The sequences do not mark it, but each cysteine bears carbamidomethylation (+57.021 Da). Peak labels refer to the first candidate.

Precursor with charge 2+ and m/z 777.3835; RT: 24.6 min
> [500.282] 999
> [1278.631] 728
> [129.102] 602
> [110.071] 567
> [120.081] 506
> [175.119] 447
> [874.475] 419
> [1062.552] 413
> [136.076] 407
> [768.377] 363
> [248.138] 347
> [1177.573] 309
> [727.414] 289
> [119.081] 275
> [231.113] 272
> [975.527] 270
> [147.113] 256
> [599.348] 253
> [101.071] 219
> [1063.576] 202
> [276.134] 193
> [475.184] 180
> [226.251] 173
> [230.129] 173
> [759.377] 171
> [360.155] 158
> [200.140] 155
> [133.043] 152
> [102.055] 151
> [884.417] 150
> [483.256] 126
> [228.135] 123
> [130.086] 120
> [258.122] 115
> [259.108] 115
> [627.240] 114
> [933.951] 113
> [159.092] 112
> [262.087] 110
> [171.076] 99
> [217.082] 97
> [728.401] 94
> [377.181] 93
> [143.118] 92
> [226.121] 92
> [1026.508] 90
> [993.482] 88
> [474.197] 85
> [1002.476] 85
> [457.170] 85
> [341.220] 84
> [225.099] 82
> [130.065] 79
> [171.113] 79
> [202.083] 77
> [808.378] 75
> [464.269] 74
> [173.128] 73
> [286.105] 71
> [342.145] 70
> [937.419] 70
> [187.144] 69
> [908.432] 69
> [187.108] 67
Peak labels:
y1 +R: 175.119
y4 +PVQ(+0.98): 500.282
y5 +V: 599.348
y6 +Q: 727.414
y7 +F: 874.475
y8 +T: 975.527
y9 +S: 1062.552
y10 +D: 1177.573
y11 +T: 1278.631
b2 +QF: 276.134
b3 +T: 377.181
y4-NH3: 483.256
b2-H2O: 258.122
b2-NH3: 259.108
b3-NH3: 360.155
b4-H2O: 474.197
b4-NH3: 475.184
b8-H2O: 937.419
a1: 101.071
a2: 248.138
precursor-H2O++: 768.377
internal QV-CO: 200.140
internal TD: 217.082
internal QV: 228.135
F immonium: 120.081
Hits:
1. QFTDSTFQVPVQ(+0.98)R, fairly high
Mods: deamidation on Q12
Elemental formula: C69H104N18O23
Theoretical neutral mass: 1552.7522 Da
Precursor mass error: +0.2 ppm
Matched intensity: 55%
Bonds covered: 9 of 12
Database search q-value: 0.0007
Neutral mass: 1552.752 Da

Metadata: For digestion, trypsin was used. For these measurements the instrument was Orbitrap Exploris 480.